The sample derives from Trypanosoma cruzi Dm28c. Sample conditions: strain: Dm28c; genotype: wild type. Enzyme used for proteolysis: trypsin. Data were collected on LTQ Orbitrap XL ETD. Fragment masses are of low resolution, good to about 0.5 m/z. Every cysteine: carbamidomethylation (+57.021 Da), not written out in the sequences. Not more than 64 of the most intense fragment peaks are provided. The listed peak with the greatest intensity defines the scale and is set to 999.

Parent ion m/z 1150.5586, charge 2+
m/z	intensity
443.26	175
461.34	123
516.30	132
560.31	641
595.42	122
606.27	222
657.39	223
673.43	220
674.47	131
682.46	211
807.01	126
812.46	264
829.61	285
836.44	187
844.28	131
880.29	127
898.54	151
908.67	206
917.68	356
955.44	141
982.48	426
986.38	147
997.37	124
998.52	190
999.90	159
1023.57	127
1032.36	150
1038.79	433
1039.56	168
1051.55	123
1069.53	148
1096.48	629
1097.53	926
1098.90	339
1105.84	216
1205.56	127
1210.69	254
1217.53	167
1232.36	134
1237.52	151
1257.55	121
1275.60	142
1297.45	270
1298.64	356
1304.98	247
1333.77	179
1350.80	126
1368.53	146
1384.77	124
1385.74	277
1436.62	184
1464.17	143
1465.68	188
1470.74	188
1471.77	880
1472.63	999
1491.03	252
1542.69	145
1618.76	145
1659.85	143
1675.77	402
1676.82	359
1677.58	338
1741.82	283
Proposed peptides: {"(-17.03)-QLLESAGFSSSNPYYIVEQGK": "99%"}
Mods: cyclisation to pyroglutamate on the N-terminus; Calculated monoisotopic mass: 2299.1008 Da; Precursor mass error: +0.8 ppm; Explained intensity: 45%; Cleavages seen: 13 of 20; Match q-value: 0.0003; From protein: Structural maintenance of chromosome 3 protein (TCDM_06168, V5DDD6); Protein positions: 127-147; Order not fixed by the main ion series: Q1-L2, L3-E4, S5-A6, P13-Y14, E18-K21
Matched peaks: 443.26 is y4-H2O+ | 461.34 is y4+ | 560.31 is y5+ | 673.43 is y6+ | 682.46 is b7+ | 812.46 is b8-NH3+ | 829.61 is b8+ or y15-H2O++ | 836.44 is y7+ | 898.54 is b9-H2O+ | 917.68 is y17++ | 986.38 is b10-NH3+ | 1038.79 is y19++ | 1096.48 is y9+ | 1210.69 is y10+ | 1297.45 is y11+ | 1384.77 is y12+ | 1471.77 is y13+ | 1472.63 is y13+ M+1 | 1618.76 is y14+ | 1675.77 is y15+ | 1676.82 is y15+ M+1